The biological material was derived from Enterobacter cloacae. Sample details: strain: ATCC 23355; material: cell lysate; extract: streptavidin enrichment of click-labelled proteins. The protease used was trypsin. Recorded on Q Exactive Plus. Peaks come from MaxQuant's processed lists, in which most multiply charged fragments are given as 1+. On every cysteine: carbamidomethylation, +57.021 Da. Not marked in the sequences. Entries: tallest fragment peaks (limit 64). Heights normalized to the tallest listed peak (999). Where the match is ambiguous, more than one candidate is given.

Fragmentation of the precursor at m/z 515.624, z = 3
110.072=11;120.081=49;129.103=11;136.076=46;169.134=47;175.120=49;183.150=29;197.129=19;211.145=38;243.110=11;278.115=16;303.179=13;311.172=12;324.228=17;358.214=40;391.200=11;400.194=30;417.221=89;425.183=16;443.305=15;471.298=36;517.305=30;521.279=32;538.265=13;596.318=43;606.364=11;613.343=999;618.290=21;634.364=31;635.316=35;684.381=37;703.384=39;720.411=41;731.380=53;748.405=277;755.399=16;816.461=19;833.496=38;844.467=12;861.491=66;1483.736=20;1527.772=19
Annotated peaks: [(175.120, "y1 +R"), (303.179, "y2 +Q"), (417.221, "y3 +N"), (613.343, "y5 +PV"), (684.381, "y6 +A"), (211.145, "b2 +LP"), (324.228, "b3 +L"), (471.298, "b4 +F"), (634.364, "b5 +Y"), (748.405, "b6 +N"), (861.491, "b7 +L"), (400.194, "y3-NH3"), (596.318, "y5-NH3"), (731.380, "b6-NH3"), (844.467, "b7-NH3"), (183.150, "a2"), (443.305, "a4"), (606.364, "a5"), (720.411, "a6"), (833.496, "a7"), (169.134, "internal-PV-CO"), (197.129, "internal-PV"), (243.110, "internal-NQ"), (278.115, "internal-YN"), (311.172, "internal-PVN"), (358.214, "internal-PLF"), (391.200, "internal-YNL"), (425.183, "internal-FYN"), (521.279, "internal-PLFY"), (538.265, "internal-LFYN"), (635.316, "internal-PLFYN"), (120.081, "Imm-F"), (136.076, "Imm-Y")]
Candidate: LPLFYNLAPVNQR (confidence 99%)
Chemical formula: C73H113N19O18; Calculated monoisotopic mass: 1543.8511 Da; Share of listed intensity explained: 92%; Bond coverage: 10 of 12; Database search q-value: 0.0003; Precursor neutral mass: 1543.850 Da; Order taken from the database: L1-P2, P9-V10